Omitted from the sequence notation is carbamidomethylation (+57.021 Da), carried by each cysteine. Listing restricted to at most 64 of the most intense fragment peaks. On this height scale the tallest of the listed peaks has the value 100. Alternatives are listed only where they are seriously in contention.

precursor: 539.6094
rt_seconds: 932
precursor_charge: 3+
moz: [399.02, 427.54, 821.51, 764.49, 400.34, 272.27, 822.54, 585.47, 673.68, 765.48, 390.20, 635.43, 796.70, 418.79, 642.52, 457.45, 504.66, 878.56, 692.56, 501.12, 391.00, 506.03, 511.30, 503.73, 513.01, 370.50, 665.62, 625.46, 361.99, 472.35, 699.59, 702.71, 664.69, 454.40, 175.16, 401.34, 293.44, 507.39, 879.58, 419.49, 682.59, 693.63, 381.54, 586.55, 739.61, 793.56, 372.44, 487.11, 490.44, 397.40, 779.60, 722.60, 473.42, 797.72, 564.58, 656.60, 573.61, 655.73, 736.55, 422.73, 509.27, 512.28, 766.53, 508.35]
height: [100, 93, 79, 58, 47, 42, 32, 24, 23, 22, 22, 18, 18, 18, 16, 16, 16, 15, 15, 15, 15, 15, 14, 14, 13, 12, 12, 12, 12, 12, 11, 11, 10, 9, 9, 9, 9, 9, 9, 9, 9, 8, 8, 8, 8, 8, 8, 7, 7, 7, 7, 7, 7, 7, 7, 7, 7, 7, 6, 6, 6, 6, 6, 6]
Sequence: no peptide assigned

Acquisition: The origin of the sample is Mus musculus. The sample was digested using trypsin. The instrument in this experiment was LTQ Orbitrap Velos; ions were fragmented by CID. Low-resolution MS/MS; allow 0.5 m/z on fragment masses.